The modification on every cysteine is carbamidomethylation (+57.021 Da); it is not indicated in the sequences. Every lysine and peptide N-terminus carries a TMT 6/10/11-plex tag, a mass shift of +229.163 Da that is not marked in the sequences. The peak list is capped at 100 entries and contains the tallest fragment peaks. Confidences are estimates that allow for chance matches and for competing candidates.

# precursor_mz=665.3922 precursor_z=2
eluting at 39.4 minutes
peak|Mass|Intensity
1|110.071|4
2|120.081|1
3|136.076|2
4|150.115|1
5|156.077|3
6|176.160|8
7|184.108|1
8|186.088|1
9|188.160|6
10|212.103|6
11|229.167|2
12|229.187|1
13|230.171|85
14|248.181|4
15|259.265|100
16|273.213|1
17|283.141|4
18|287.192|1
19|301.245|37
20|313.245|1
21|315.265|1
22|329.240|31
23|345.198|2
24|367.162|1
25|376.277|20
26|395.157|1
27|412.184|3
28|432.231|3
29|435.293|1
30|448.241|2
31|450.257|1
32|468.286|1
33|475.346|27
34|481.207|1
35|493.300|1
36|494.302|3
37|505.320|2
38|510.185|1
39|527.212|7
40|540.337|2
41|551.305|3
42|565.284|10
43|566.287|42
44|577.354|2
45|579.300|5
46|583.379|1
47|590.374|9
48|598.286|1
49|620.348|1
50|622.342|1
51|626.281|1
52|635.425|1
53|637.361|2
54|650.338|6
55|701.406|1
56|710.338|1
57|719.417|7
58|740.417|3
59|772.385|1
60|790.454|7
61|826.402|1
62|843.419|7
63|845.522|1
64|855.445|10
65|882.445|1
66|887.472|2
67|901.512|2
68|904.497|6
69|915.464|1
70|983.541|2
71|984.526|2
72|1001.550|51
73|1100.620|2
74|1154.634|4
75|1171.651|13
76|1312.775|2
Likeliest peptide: VPNAEDVK, firm
Elemental formula: C53[13C]8H102N12[15N]2O18
Calculated mass: 1328.7706 Da
Explained intensity: 53%
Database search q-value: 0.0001
Protein: Uncharacterized protein YfkD (yfkD, O34579)
Protein positions: 156-163
Protein's organism: Bacillus subtilis
Observed mass: 1328.770 Da
Order not fixed by the main ion series: none
Identified fragments:
- 230.171: whole tag
- 283.141: internal PNA
- 301.245: a1
- 329.240: b1
- 376.277: y1
- 412.184: internal PNAE
- 475.346: y2
- 527.212: internal PNAED
- 540.337: b3
- 590.374: y3
- 626.281: internal PNAEDV
- 701.406: y4-H2O
- 719.417: y4
- 740.417: b5
- 790.454: y5
- 855.445: b6
- 887.472: y6-NH3
- 904.497: y6
- 983.541: y7-H2O
- 984.526: y7-NH3
- 1001.550: y7

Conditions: Organism: Bacillus subtilis PY79. Conditions of this sample: strain: PY79; material: mature spores; extract: high pH reversed-phase peptide fraction; fraction: 3. The peptides come from proteins digested with trypsin. Spectra from Orbitrap Fusion.